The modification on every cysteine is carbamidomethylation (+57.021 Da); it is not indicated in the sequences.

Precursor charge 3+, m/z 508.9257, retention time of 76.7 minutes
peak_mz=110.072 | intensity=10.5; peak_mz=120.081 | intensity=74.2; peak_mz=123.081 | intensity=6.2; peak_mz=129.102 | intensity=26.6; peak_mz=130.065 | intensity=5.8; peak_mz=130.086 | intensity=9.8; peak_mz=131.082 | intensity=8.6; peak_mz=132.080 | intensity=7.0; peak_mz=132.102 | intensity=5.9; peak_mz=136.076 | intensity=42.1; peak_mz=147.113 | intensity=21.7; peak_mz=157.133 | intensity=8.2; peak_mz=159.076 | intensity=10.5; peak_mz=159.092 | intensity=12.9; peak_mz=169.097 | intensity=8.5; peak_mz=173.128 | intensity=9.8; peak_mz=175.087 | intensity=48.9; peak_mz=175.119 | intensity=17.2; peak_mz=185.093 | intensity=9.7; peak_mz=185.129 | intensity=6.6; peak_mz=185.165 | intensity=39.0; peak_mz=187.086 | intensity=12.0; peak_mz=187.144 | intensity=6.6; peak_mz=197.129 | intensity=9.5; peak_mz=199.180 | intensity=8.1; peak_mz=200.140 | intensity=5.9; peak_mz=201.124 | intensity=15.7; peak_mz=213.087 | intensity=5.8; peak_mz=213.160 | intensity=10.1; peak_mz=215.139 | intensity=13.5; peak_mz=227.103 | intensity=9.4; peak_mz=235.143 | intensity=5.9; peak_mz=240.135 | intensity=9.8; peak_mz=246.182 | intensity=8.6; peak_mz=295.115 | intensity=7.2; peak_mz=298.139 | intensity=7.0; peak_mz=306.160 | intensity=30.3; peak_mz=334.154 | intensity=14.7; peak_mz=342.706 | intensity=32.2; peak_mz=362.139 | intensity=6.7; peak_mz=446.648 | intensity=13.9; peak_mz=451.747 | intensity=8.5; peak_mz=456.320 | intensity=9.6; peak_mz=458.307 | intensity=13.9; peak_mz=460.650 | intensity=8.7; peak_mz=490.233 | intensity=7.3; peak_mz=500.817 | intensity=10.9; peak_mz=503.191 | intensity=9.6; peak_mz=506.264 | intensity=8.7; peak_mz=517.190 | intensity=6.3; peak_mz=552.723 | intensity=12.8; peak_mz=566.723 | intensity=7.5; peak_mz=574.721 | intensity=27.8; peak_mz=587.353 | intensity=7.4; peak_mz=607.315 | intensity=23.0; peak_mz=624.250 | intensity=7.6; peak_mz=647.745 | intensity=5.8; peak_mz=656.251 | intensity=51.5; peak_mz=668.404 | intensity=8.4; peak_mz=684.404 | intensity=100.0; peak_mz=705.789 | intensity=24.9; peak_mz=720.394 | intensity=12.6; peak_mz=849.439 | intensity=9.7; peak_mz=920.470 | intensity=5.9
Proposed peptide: GTVYSPAEITEMVK - 0.99
Mods: none
Mass error: +0.7 ppm
Share of listed intensity explained: 20%
From protein: Ribosomal protein L12 (GL50803_0014938, A8B8F8)
Residues: 147-160
Precursor neutral mass: 1523.755 Da
Annotation:
- imm(Y), 136.08
- y1-18, 129.10
- y5, 607.32
- y1, 147.11
- y6, 720.39
- b2, 159.08
- y1-17, 130.09
- b3-18, 240.14
- y7, 849.44
- y4, 506.26
- a2, 131.08
- y2, 246.18
- b5-18, 490.23
- y8, 920.47

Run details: The sample analysed here came from Giardia lamblia ATCC 50803. The sample: material: trophozoite cells; medium: TYI-S-33; strain: WB-C6; genotype: parental, metronidazole sensitive. Protease used: trypsin. Peptides were fragmented with HCD and the spectra were recorded on Q Exactive Plus.